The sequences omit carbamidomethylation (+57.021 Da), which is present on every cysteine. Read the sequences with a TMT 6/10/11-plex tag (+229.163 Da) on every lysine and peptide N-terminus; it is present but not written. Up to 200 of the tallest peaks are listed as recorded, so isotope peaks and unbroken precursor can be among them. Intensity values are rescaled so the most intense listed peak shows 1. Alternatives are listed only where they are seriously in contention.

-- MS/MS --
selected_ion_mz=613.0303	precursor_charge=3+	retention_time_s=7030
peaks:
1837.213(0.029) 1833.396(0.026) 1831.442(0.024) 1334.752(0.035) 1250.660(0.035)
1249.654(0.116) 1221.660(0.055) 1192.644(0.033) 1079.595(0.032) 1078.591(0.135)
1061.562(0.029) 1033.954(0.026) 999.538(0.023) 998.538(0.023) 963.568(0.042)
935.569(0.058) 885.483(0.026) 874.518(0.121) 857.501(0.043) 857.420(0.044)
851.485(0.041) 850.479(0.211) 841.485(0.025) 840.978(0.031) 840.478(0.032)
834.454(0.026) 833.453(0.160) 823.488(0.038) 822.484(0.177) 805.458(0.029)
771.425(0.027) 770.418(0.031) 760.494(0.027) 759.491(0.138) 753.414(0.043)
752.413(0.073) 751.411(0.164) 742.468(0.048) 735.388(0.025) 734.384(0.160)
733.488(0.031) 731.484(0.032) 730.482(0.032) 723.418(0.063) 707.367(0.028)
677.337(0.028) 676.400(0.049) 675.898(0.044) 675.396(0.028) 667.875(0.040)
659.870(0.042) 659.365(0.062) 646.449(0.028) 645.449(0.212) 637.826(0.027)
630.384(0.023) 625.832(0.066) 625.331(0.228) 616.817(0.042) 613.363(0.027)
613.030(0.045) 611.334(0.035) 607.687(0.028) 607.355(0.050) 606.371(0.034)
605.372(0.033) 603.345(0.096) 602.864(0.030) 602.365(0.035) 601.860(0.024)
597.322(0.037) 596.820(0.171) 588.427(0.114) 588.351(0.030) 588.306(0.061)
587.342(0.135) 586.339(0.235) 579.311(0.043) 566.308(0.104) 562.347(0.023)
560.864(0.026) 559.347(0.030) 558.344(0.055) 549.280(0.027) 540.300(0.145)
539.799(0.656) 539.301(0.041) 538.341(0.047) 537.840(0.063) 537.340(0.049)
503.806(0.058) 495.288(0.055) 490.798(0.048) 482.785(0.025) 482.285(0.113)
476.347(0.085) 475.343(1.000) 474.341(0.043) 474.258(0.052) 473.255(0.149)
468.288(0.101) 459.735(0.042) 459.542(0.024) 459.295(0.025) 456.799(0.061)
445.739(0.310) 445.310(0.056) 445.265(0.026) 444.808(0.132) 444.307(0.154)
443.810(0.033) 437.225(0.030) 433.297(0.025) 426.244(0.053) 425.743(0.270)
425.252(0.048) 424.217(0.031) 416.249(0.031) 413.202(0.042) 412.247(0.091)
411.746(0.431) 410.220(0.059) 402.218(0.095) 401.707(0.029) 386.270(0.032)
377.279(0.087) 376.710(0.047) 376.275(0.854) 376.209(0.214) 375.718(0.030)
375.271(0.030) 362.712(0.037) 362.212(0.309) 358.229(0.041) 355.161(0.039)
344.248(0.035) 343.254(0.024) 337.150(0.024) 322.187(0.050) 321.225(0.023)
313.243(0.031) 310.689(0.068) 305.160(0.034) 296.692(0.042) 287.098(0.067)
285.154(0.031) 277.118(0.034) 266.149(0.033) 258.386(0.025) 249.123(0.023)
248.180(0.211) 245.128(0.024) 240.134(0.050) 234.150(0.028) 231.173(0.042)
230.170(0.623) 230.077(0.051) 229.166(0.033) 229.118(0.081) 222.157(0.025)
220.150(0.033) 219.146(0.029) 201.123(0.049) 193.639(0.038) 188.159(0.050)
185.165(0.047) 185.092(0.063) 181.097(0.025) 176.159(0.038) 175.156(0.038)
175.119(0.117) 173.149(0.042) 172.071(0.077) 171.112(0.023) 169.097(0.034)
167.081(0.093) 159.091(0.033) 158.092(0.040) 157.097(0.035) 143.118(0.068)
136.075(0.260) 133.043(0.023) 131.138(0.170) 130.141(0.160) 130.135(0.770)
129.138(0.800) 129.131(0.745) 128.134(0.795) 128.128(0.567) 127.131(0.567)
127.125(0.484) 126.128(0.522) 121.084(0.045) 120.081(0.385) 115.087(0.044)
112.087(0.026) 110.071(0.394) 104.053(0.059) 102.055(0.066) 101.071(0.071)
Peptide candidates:
1) RFSMVIDNGIVK: 99%
Modifications: only the fixed ones; Chemical formula: C77[13C]8H143N19[15N]2O21S; Matched intensity: 67%; Source protein: Peroxiredoxin-5, mitochondrial (Prdx5, P99029); Taxon: Mus musculus
Annotated peaks: 376.275: y1 | 475.343: y2 | 588.427: y3 | 645.449: y4 | 759.491: y5 | 874.518: y6 | 386.270: b1 | 193.639: b1^2+ | 310.689: b3^2+ | 751.411: b4 | 376.209: b4^2+ | 850.479: b5 | 425.743: b5^2+ | 963.568: b6 | 482.285: b6^2+ | 1078.591: b7 | 539.799: b7^2+ | 596.820: b8^2+ | 1249.654: b9 | 625.331: b9^2+ | 742.468: y5-NH3 | 602.365: b3-H2O | 603.345: b3-NH3 | 734.384: b4-NH3 | 833.453: b5-NH3 | 1061.562: b7-NH3 | 588.306: b8-NH3^2+ | 616.817: b9-NH3^2+ | 723.418: a4 | 822.484: a5 | 935.569: a6 | 1221.660: a9 | 607.355: prec-NH3^3+ | 613.030: prec^3+ | 143.118: internal GI-CO | 171.112: internal GI | 172.071: internal NG | 201.123: internal ID-CO | 229.118: internal ID | 230.077: internal DN | 285.154: internal NGI | 287.098: internal DNG | 104.053: imm(M) | 112.087: imm(R-NH3) | 120.081: imm(F) | 230.170: intact tag | 126.128: reporter | 127.125: reporter | 127.131: reporter | 128.128: reporter | 128.134: reporter | 129.131: reporter | 129.138: reporter | 130.135: reporter | 130.141: reporter | 131.138: reporter | 121.084: imm(F) iso1 | 231.173: intact tag iso1 | 376.710: b4^2+ iso1 | 377.279: y1 iso1 | 426.244: b5^2+ iso1 | 476.347: y2 iso1 | 482.785: b6^2+ iso1 | 540.300: b7^2+ iso1 | 597.322: b8^2+ iso1 | 607.687: prec-NH3^3+ iso1 | 613.363: prec^3+ iso1 | 625.832: b9^2+ iso1 | 646.449: y4 iso1 | 735.388: b4-NH3 iso1 | 752.413: b4 iso1 | 753.414: b4 iso2 | 760.494: y5 iso1 | 823.488: a5 iso1 | 834.454: b5-NH3 iso1 | 851.485: b5 iso1 | 1079.595: b7 iso1 | 1250.660: b9 iso1

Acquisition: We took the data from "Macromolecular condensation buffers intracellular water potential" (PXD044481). The origin of the sample is Mus musculus. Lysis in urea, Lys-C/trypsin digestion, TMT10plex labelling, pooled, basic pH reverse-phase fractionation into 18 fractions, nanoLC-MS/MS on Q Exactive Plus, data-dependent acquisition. Sample details: material: primary lung fibroblasts; tmt channels: control, hypoosmotic, hyperosmotic, low temperature, high temperature (duplicates) mixed in one run. Cleaved with trypsin. The data were collected using HCD fragmentation.